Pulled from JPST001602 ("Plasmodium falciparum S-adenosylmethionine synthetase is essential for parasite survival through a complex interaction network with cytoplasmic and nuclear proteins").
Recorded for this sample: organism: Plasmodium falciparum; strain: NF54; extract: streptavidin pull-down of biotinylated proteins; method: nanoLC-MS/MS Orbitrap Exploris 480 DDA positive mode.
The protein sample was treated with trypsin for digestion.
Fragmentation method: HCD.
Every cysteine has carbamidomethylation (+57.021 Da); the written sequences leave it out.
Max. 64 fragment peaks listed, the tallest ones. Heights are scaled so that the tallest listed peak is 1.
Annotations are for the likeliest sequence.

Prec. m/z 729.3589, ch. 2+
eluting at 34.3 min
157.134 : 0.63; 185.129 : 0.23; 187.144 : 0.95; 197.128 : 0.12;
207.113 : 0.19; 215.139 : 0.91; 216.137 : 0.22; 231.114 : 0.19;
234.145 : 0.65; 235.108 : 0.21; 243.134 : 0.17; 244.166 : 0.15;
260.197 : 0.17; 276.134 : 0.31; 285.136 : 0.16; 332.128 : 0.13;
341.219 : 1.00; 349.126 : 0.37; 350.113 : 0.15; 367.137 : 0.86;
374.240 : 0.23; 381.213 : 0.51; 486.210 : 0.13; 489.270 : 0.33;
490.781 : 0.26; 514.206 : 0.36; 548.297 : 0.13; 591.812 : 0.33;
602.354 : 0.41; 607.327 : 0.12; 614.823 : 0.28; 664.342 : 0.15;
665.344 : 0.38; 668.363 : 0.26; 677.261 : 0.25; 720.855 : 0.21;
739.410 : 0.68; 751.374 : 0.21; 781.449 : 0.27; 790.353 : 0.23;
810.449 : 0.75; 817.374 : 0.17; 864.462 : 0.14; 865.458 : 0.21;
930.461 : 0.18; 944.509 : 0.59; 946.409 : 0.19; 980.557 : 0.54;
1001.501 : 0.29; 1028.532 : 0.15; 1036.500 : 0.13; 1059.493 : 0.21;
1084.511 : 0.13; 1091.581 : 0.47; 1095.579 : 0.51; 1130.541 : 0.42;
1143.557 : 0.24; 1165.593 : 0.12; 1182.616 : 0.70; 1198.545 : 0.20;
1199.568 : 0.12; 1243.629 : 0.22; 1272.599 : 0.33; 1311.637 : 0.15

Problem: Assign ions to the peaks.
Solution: 216.137 (y2-H2O) | 234.145 (y2) | 349.126 (b3-H2O) | 350.113 (b3-NH3) | 367.137 (b3) | 381.213 (y3) | 486.210 (a4) | 514.206 (b4) | 614.823 (y10^2) | 668.363 (y6) | 781.449 (y7) | 790.353 (b6) | 944.509 (y8) | 946.409 (b8-H2O) | 1059.493 (b9-H2O) | 1091.581 (y9)

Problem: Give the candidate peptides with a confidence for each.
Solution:
1. DNHFYISSIFSK (0.99)
Likely co-fragmented peptide: TLIEALDTMEPPK (2+, m/z 729.38): 215.139 (b2) | 244.166 (y2) | 341.219 (y3) | 817.374 (y7) | 930.461 (y8) | 1001.501 (y9) | 1130.541 (y10) | 1243.629 (y11)